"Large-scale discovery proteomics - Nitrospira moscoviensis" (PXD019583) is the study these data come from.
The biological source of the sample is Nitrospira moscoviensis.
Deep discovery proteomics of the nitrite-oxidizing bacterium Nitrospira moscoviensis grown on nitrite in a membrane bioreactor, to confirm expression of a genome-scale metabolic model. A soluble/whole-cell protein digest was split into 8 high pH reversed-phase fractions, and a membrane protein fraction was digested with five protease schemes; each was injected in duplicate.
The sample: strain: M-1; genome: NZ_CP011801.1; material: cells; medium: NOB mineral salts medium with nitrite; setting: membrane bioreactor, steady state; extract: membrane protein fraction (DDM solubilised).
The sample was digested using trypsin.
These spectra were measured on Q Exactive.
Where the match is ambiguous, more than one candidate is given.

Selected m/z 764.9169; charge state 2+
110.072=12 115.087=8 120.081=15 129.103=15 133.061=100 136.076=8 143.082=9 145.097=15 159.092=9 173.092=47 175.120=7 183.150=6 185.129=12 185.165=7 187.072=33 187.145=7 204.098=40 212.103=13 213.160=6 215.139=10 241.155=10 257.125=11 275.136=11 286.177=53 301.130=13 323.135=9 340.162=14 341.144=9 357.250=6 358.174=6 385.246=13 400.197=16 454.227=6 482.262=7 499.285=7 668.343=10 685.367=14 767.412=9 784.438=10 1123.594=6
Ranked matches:
  TALVNWVQQTLAAN (near certain)
Chemical formula: C68H109N19O21 | Monoisotopic mass: 1527.8045 Da | Precursor error: +9.6 ppm | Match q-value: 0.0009 | Neutral mass: 1527.819 Da | Peptide ends: one end was not made by the enzyme
Interpreted peaks:
115.087	internal-AA-CO
133.061	y1
143.082	internal-AA
145.097	a2
159.092	immonium W
173.092	b2
185.129	internal-AL
185.165	internal-LV-CO
187.072	y2-NH3
187.145	internal-TL-CO
204.098	y2
213.160	internal-LV
215.139	internal-TL
257.125	y3-H2O
275.136	y3
286.177	b3
301.130	internal-NW
340.162	internal-QQT-H2O
357.250	a4
358.174	internal-QQT
385.246	b4
400.197	internal-VNW
482.262	b5-NH3
499.285	b5
668.343	b6-NH3
685.367	b6
767.412	b7-NH3
784.438	b7
1123.594	b10-H2O